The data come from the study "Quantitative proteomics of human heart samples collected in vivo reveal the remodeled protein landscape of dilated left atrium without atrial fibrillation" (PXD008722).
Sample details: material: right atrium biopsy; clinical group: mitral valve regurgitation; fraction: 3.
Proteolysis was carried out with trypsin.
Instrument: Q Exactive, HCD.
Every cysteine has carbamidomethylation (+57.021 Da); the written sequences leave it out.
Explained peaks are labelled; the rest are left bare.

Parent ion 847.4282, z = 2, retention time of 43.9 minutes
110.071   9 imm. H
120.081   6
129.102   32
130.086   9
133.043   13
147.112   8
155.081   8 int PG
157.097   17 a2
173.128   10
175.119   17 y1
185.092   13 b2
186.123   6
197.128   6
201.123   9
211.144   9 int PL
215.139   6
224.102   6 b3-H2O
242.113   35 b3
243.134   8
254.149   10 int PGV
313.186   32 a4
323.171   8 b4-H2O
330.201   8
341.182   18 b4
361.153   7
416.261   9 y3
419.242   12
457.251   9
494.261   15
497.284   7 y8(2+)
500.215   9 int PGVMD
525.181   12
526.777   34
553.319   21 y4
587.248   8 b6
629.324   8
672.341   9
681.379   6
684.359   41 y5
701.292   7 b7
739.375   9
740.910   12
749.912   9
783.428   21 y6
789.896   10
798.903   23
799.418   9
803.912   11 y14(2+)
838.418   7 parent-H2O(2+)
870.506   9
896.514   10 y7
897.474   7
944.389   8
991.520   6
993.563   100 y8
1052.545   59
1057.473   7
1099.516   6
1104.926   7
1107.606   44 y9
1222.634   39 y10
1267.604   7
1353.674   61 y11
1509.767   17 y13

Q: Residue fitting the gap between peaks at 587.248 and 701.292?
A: The difference is 114.044, which corresponds to asparagine (N), residue mass 114.043.

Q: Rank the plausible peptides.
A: SPGVMDNPLVMHQLR - near certain